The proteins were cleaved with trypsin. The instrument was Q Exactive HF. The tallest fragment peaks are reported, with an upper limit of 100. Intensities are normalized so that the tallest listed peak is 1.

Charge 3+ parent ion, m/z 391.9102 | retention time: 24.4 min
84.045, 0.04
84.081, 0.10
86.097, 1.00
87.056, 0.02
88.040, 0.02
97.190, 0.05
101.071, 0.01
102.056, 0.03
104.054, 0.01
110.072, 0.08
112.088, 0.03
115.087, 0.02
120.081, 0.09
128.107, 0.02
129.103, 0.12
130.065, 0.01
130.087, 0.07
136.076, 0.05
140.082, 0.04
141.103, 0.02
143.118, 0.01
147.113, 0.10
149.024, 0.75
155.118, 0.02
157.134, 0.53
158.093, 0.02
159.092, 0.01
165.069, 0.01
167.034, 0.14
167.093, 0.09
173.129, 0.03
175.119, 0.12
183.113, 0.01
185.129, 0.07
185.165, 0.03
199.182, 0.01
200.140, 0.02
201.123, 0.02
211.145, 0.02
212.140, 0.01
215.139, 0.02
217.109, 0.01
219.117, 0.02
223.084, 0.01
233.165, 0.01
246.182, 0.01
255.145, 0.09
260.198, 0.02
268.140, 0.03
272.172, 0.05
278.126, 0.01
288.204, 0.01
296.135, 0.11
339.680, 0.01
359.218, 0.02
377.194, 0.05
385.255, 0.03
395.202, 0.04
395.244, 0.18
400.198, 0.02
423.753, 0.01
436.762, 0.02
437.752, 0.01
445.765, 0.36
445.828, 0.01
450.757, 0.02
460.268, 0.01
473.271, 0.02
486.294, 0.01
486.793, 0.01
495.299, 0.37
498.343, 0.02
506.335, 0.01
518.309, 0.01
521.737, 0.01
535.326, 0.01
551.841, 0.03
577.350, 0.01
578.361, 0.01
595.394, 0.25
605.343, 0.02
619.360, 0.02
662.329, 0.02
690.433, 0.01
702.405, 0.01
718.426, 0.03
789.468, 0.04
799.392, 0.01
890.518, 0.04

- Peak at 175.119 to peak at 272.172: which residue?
  Gap: 97.053 | Match: proline (P) | Residue mass: 97.053

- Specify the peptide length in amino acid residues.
  Peptide length = 10 residues.

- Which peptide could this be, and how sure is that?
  {"AIVTH(+57.02)PLLPR": "90%"}

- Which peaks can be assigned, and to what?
  86.097 is L/I immonium, 110.072 is H immonium, 112.088 is R-NH3 immonium, 157.134 is a2+, 158.093 is y1-NH3+, 173.129 is internal VT-CO, 175.119 is y1+, 183.113 is internal VT-H2O, 185.129 is b2+, 201.123 is internal VT, 211.145 is internal PL, 255.145 is y2-NH3+, 268.140 is internal TH(+57.02)-CO, 272.172 is y2+, 278.126 is internal TH(+57.02)-H2O, 296.135 is internal TH(+57.02), 377.194 is internal VTH(+57.02)-H2O, 385.255 is y3+, 395.202 is internal VTH(+57.02), 395.244 is y6++, 436.762 is y7-H2O++, 445.765 is y7++, 486.294 is y8-H2O++, 486.793 is y8-H2O++ 13C, 495.299 is y8++, 498.343 is y4+, 518.309 is internal H(+57.02)PLL, 551.841 is y9++, 578.361 is y5-NH3+, 595.394 is y5+, 789.468 is b7+, 890.518 is y7+

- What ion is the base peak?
  Ion: L/I immonium. m/z: 86.097. Corresponds to the immonium ion of leucine or isoleucine.

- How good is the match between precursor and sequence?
  Since the calculated m/z is 391.9083, the error works out to +4.9 ppm.

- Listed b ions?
  b2 and b7.

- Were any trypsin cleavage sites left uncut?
  Missed cleavages: none.